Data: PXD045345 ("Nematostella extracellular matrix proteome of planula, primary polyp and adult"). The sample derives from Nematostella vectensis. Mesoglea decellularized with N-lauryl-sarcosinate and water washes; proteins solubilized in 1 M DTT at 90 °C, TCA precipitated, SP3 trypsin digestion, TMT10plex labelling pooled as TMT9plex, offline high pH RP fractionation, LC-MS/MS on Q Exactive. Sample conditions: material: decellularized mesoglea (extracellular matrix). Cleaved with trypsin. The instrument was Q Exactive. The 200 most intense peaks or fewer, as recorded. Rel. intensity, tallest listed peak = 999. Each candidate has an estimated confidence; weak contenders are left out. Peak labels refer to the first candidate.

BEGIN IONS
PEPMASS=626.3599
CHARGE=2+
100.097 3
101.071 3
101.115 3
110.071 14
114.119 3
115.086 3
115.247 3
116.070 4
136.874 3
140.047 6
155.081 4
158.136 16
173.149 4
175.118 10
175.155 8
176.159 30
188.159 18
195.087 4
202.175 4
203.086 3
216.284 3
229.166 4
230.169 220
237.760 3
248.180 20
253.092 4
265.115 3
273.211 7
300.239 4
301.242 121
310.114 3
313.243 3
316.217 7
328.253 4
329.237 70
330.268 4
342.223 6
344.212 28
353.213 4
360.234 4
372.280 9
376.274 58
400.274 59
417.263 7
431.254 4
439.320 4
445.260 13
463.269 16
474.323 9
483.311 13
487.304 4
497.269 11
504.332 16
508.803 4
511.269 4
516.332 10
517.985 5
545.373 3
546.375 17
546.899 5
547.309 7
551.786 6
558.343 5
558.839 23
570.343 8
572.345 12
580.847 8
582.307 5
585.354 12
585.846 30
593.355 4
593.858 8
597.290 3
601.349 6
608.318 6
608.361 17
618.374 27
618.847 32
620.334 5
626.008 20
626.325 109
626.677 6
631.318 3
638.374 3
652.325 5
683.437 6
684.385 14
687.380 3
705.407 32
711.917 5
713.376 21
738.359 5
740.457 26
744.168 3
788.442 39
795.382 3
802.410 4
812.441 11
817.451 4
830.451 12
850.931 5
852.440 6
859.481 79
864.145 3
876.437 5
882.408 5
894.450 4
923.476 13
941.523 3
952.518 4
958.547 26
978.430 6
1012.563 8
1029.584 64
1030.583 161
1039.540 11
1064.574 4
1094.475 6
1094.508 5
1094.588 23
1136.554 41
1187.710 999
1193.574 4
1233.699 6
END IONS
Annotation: 101.07 Q immonium, 230.17 cleaved tag, 301.24 a1, 329.24 b1, 372.28 a2, 376.27 y1, 400.27 b2, 483.31 b3-CH4SO, 487.30 y2-NH3, 504.33 y2, 547.31 b3, 570.34 b4-CH4SO, 601.35 y3-NH3, 618.37 y3, 684.39 b5-CH4SO, 705.41 y4, 788.44 y5-CH4SO, 812.44 b6-CH4SO, 852.44 y5, 859.48 y6-CH4SO, 876.44 b6, 923.48 y6
Potential peptides:
1. [TMT6plex]-VAM[Oxidation]SNQK[TMT6plex], probability 0.99
Mods: a TMT 6/10/11-plex tag on the N-terminus, oxidation on M3 and a TMT 6/10/11-plex tag on K7
Chemical formula: C47[13C]8H96N12[15N]2O16S
Precursor mass error: -0.5 ppm
Explained intensity: 27%
Bonds covered: 6 of 6